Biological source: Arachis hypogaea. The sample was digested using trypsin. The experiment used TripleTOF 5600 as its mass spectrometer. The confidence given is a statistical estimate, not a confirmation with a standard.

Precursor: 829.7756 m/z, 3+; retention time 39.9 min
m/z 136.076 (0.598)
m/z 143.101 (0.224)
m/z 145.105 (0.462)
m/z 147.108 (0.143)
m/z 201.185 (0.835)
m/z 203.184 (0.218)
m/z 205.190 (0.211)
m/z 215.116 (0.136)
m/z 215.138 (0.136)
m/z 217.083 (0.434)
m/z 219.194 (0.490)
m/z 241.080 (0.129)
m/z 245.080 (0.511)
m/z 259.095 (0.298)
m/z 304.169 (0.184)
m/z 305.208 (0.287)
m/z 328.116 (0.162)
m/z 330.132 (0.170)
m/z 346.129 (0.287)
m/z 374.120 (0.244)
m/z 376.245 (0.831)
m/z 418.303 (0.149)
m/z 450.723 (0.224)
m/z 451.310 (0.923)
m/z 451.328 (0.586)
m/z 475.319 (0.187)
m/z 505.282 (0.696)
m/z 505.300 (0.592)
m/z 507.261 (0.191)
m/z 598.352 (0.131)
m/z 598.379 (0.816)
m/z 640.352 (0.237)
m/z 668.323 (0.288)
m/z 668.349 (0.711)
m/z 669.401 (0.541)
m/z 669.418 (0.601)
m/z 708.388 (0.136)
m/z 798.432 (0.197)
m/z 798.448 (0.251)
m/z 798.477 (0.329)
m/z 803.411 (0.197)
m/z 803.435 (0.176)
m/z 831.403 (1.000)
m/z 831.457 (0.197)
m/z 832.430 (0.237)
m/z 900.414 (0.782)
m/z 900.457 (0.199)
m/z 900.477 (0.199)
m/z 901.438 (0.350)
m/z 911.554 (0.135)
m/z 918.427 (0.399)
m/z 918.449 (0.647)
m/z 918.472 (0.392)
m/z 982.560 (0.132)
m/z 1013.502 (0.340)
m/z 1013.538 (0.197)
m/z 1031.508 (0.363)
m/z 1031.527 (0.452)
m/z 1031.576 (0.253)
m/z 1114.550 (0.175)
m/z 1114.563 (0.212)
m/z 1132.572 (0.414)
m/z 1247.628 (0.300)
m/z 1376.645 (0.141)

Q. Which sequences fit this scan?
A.
1. [+304.2054]-AEYYSITDEEALEAFK[+304.2054] (confidence 0.99)

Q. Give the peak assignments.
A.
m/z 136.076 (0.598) Y immonium
m/z 143.101 (0.224) ?
m/z 145.105 (0.462) ?
m/z 147.108 (0.143) ?
m/z 201.185 (0.835) ?
m/z 203.184 (0.218) ?
m/z 205.190 (0.211) ?
m/z 215.116 (0.136) ?
m/z 215.138 (0.136) IT internal
m/z 217.083 (0.434) ?
m/z 219.194 (0.490) ?
m/z 241.080 (0.129) ?
m/z 245.080 (0.511) ?
m/z 259.095 (0.298) ?
m/z 304.169 (0.184) ?
m/z 305.208 (0.287) cleaved tag
m/z 328.116 (0.162) ?
m/z 330.132 (0.170) ?
m/z 346.129 (0.287) ?
m/z 374.120 (0.244) ?
m/z 376.245 (0.831) b1
m/z 418.303 (0.149) ?
m/z 450.723 (0.224) ?
m/z 451.310 (0.923) y1
m/z 451.328 (0.586) ?
m/z 475.319 (0.187) ?
m/z 505.282 (0.696) ?
m/z 505.300 (0.592) b2
m/z 507.261 (0.191) ?
m/z 598.352 (0.131) ?
m/z 598.379 (0.816) y2
m/z 640.352 (0.237) a3
m/z 668.323 (0.288) ?
m/z 668.349 (0.711) b3
m/z 669.401 (0.541) ?
m/z 669.418 (0.601) y3
m/z 708.388 (0.136) ?
m/z 798.432 (0.197) ?
m/z 798.448 (0.251) ?
m/z 798.477 (0.329) y4
m/z 803.411 (0.197) ?
m/z 803.435 (0.176) ?
m/z 831.403 (1.000) b4
m/z 831.457 (0.197) ?
m/z 832.430 (0.237) ?
m/z 900.414 (0.782) ?
m/z 900.457 (0.199) b5-H2O
m/z 900.477 (0.199) ?
m/z 901.438 (0.350) y13-H2O++
m/z 911.554 (0.135) y5
m/z 918.427 (0.399) ?
m/z 918.449 (0.647) b5
m/z 918.472 (0.392) ?
m/z 982.560 (0.132) y6
m/z 1013.502 (0.340) ?
m/z 1013.538 (0.197) b6-H2O
m/z 1031.508 (0.363) ?
m/z 1031.527 (0.452) b6
m/z 1031.576 (0.253) ?
m/z 1114.550 (0.175) ?
m/z 1114.563 (0.212) b7-H2O
m/z 1132.572 (0.414) b7
m/z 1247.628 (0.300) b8
m/z 1376.645 (0.141) b9

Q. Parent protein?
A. Tryptophan synthase (Ahy_B01g051495, A0A445ALZ9), residues 405 to 420 (not unique: other genes encoding it, 1).

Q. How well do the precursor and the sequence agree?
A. The calculated m/z is 829.7632, so the error is +14.9 ppm.